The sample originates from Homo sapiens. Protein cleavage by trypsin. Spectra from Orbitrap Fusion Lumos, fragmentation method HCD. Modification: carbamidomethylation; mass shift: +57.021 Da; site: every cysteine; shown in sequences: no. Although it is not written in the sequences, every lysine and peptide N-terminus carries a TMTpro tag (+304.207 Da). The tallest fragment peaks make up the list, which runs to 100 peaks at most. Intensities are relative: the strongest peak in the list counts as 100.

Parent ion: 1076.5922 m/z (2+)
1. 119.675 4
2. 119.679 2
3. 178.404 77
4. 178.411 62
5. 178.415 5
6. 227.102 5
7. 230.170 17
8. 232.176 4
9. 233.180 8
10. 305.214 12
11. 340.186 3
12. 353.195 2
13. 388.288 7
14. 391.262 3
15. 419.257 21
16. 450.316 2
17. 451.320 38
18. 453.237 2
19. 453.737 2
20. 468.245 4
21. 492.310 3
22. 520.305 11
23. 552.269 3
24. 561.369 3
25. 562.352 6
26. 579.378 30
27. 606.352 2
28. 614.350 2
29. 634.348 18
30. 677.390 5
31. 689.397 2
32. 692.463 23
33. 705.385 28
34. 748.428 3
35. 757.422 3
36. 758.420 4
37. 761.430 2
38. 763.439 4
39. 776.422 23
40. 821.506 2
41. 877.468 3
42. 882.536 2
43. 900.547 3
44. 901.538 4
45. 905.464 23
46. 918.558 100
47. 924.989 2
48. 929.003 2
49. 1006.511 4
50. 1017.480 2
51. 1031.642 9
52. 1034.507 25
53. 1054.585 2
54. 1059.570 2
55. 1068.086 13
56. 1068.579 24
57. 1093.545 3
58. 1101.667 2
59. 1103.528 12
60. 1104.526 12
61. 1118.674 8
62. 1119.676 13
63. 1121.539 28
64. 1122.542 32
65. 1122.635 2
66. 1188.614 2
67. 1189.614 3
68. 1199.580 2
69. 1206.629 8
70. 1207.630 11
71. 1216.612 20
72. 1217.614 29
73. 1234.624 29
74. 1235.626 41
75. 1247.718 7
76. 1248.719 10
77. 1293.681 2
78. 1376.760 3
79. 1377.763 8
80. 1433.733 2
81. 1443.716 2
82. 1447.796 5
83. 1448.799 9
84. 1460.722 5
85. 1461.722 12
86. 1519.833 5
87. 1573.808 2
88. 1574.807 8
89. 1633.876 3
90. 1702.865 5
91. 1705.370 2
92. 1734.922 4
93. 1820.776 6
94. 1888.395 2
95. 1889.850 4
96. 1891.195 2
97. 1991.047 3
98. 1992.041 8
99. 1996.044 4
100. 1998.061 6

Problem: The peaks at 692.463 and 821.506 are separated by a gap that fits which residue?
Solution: Subtraction gives 129.043, which matches the residue mass of glutamate (E) (129.043).

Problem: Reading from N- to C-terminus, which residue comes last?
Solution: That is lysine (K).

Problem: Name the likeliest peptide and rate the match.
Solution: NTNAAEESLPEIQK
P(correct): 99%
Close rivals: none close

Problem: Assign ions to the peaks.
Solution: internal PE at 227.102; intact tag at 305.214; internal LPE at 340.186; a1 at 391.262; b1 at 419.257; y1 at 451.320; internal PEIQ at 468.245; a2 at 492.310; b2 at 520.305; y2-H2O at 561.369; y2-NH3 at 562.352; y2 at 579.378; a3 at 606.352; b3 at 634.348; a4 at 677.390; y3 at 692.463; b4 at 705.385; a5 at 748.428; b5 at 776.422; y4 at 821.506; a6 at 877.468; y5-H2O at 900.547; y5-NH3 at 901.538; b6 at 905.464; y5 at 918.558; a7 at 1006.511; b7-NH3 at 1017.480; y6 at 1031.642; b7 at 1034.507; prec-NH3++ at 1068.086; prec-NH3++ isotope at 1068.579; a8 at 1093.545; b8-H2O at 1103.528; b8-H2O isotope at 1104.526; y7 at 1118.674; b8 at 1121.539; b8 isotope at 1122.542; a9 at 1206.629; a9 isotope at 1207.630; b9-H2O at 1216.612; b9-H2O isotope at 1217.614; b9 at 1234.624; b9 isotope at 1235.626; y8 at 1247.718; y8 isotope at 1248.719; y9 at 1376.760; y10 at 1447.796; b11 at 1460.722; b12 at 1573.808

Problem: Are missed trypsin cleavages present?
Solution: There are none.